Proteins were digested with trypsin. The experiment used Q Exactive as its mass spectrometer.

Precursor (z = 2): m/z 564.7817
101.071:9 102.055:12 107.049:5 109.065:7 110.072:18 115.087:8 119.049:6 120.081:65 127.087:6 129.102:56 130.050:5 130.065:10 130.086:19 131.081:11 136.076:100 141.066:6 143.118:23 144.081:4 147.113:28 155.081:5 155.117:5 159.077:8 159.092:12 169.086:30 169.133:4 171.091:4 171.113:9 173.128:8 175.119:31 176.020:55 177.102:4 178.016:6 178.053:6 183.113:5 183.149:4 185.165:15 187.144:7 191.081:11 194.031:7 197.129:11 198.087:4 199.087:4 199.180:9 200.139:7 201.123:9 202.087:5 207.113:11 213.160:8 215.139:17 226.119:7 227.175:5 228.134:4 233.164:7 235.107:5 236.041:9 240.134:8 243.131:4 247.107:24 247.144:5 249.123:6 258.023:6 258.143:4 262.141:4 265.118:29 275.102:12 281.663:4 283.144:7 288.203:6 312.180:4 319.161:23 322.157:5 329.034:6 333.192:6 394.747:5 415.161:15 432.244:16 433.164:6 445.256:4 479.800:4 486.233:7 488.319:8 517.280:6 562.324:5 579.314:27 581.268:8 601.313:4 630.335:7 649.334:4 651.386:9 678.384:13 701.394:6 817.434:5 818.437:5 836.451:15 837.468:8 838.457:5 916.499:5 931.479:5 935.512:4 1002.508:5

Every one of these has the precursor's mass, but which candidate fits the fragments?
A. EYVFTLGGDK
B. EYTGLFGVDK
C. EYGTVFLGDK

EYGTVFLGDK, choice C. Matches (b and y ions) = 4 for A, 4 for B and 7 for C.

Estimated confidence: 99%
Fragment annotation:
- 147.113: y_1
- 262.141: y_2
- 319.161: y_3
- 432.244: y_4
- 579.314: y_5
- 678.384: y_6
- 836.451: y_8
- 129.102: y_1-H2O
- 130.086: y_1-NH3
- 818.437: y_8-H2O
- 275.102: b_2-H2O
- 102.055: a_1
- 265.118: a_2
- 240.134: internal-GTV-H2O
- 258.143: internal-GTV
- 120.081: Imm-F
- 136.076: Imm-Y